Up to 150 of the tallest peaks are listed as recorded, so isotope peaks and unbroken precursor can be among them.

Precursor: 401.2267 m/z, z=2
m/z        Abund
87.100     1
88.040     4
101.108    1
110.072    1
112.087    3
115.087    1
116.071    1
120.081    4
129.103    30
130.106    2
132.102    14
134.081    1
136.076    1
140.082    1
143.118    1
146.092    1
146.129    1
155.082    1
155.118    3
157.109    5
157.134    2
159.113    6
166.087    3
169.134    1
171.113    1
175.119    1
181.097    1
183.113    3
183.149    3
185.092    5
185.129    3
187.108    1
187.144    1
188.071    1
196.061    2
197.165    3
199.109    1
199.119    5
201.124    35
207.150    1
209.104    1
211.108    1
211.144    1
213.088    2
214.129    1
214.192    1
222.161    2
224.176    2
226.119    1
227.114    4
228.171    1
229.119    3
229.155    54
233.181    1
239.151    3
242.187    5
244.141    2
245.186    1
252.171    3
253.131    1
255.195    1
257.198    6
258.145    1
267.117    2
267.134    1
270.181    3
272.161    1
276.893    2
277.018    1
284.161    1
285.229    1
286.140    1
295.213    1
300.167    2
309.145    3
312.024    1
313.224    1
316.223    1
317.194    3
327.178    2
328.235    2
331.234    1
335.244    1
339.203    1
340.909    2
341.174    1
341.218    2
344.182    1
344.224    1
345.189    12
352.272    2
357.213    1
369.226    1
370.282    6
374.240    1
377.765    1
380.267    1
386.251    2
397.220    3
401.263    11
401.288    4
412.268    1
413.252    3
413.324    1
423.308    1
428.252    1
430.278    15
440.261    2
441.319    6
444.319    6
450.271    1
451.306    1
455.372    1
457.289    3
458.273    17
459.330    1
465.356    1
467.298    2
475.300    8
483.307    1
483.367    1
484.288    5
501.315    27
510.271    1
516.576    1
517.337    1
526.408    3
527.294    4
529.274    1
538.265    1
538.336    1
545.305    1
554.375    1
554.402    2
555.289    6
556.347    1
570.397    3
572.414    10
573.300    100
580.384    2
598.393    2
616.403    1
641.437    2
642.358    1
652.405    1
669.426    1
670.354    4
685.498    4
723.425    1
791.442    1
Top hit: RSTLDPL
Assignment confidence: 99%
Elemental formula: C34H60N10O12 | Mass error: -0.5 ppm | Share of listed intensity explained: 48% | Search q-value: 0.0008 | Organism: Caenorhabditis elegans | Specificity: one end was not made by the enzyme
Marked peaks:
  132.102 y1
  229.155 y2
  344.182 y3
  244.141 b2
  345.189 b3
  458.273 b4
  573.300 b5
  670.354 b6
  211.144 y2-18
  227.114 b2-17
  327.178 b3-18
  440.261 b4-18
  555.289 b5-18
  317.194 a3
  430.278 a4
  545.305 a5
  642.358 a6
  185.092 internal DP-28
  201.124 internal LD-28
  213.088 internal DP
  229.119 internal LD
  88.040 imm(D)
  112.087 imm(R-17)

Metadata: Material from Caenorhabditis elegans was analysed. The sample: strain: syp-4::ha(ie29); gfp::cosa-1(meIs8); genotype: HA-tagged SYP-4, GFP-tagged COSA-1; material: meiotic nuclei from germline; time: young adult (48 hours after L1); medium: peptone-enriched nematode growth medium with E. coli OP50; treatment: bait: anti-HA antibody (SYP-4::HA); extract: anti-HA immunoprecipitation, in-gel digestion. Proteins were digested with chymotrypsin.